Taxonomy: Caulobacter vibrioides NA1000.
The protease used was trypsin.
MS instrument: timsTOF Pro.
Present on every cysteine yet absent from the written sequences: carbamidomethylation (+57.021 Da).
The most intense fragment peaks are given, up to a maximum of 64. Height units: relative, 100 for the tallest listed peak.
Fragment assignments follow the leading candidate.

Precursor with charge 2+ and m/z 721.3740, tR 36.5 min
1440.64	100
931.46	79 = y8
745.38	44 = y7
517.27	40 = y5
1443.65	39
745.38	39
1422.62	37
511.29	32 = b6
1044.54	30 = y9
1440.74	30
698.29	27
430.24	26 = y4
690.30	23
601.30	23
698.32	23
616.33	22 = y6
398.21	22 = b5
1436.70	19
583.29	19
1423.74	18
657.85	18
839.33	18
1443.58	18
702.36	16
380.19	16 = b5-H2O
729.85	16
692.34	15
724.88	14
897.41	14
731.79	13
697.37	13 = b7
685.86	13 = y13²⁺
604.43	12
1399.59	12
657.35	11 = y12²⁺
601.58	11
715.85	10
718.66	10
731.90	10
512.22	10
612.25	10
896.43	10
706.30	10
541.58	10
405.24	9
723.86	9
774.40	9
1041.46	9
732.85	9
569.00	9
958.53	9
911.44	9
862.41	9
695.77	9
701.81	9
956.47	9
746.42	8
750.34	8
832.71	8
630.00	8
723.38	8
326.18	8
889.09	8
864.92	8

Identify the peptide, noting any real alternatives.
1. AGPTALWEVSPSAR, probability 99%

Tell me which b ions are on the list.
b5, b6 and b7.